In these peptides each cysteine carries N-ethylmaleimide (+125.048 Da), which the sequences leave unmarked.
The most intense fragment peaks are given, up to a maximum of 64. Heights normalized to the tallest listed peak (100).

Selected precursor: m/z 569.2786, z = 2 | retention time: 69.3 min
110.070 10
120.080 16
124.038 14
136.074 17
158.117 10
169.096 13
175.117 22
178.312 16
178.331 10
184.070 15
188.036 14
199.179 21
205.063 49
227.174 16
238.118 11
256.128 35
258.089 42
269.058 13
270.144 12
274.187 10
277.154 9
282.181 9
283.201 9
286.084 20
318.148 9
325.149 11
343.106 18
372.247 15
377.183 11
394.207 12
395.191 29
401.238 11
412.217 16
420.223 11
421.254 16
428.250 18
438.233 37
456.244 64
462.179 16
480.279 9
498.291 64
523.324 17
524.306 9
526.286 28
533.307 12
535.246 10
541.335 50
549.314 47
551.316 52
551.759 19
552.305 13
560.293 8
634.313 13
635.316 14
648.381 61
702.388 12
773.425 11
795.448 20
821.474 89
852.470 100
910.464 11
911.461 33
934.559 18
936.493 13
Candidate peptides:
#1 GCGFVQFVR (prob. 99%)
PTMs: only the fixed ones
Calculated monoisotopic mass: 1136.5437 Da
Precursor mass error: -0.9 ppm
Neutral mass: 1136.543 Da
Identified fragments:
  120.080 immonium F
  175.117 y_1
  258.089 a_2
  274.187 y_2
  286.084 b_2
  343.106 b_3
  421.254 y_3
  549.314 y_4
  648.381 y_5
  795.448 y_6
  852.470 y_7

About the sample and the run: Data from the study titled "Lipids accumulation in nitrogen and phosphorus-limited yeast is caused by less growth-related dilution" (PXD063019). The study covers Yarrowia lipolytica and Rhodotorula toruloides. Conditions of this sample: strain: IFO0880; material: cells; method: label-free data-dependent acquisition, Orbitrap Fusion Lumos. Protein digestion was performed with trypsin. Fragmentation = HCD.